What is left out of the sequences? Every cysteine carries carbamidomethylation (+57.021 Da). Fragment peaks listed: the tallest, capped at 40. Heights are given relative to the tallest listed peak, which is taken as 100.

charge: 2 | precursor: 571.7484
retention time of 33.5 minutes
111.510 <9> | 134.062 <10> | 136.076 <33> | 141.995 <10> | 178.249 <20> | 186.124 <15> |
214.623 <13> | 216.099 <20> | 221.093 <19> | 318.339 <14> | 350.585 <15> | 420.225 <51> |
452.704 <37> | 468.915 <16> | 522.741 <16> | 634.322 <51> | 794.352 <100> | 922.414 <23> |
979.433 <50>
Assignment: YGQCDVSGTR
Confidence in the match: 99%
Calculated mass: 1141.4822 Da; Matched intensity: 69%; Cleavages seen: 5 of 9; Protein: J domain-containing protein (dnj-9, P91243); Species: Caenorhabditis elegans; Order taken from the database: D5-V6, S7-R10
Marked peaks: 136.076 -> Imm-Y | 221.093 -> b2+ | 420.225 -> y4+ | 452.704 -> y8-H2O++ | 634.322 -> y6+ | 794.352 -> y7+ | 922.414 -> y8+ | 979.433 -> y9+

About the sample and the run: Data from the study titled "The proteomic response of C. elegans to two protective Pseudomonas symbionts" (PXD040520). The material is from Caenorhabditis elegans. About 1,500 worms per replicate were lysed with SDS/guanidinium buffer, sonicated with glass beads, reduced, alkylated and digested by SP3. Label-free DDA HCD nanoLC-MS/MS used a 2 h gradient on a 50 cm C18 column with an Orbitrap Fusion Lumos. Conditions of this sample: material: whole body; genotype: wild type; treatment: Pseudomonas lurida MYb11; time: 12 h post L4 (young adult); medium: peptone-free medium plates. Enzyme used for proteolysis: trypsin. Spectra were acquired by HCD fragmentation; the instrument was Orbitrap Fusion Lumos.